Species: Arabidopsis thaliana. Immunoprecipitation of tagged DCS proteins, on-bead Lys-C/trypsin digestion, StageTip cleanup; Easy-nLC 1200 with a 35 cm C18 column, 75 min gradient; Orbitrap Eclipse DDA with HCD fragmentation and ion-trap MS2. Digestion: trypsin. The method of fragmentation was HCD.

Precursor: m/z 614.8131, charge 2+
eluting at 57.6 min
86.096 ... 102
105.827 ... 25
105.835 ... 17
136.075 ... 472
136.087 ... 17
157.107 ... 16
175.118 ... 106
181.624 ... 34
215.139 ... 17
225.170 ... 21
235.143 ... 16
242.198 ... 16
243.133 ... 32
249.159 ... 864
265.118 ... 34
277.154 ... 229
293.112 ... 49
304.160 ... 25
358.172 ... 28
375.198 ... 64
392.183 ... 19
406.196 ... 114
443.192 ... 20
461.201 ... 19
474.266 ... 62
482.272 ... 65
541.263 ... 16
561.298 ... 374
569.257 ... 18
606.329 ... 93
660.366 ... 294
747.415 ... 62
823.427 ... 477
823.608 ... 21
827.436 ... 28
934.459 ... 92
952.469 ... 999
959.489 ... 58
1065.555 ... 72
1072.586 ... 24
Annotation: 86.096 is L/I immonium; 136.075 is Y immonium; 157.107 is y1-H2O+; 175.118 is y1+; 215.139 is IE-CO internal; 243.133 is IE internal; 249.159 is a2+; 265.118 is EY-CO internal; 277.154 is b2+; 293.112 is EY internal; 304.160 is y2+; 358.172 is y3-NH3+; 375.198 is y3+; 392.183 is EYV internal; 406.196 is b3+; 474.266 is y4+; 541.263 is a4+; 561.298 is y5+; 569.257 is b4+; 660.366 is y6+; 823.427 is y7+; 934.459 is y8-H2O+; 952.469 is y8+; 1065.555 is y9+
Putative IDs:
  YIEYVSVAER | 0.99
Modified residues: none; Chemical formula: C56H85N13O18; Mass error: -1.5 ppm; Share of listed intensity explained: 90%; Bond coverage: 9 of 9; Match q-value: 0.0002; Protein match: DEAD-box ATP-dependent RNA helicase 35 (RH35, Q9LU46); Peptide ends: one end was not made by the enzyme; Order not shown by the fragments: none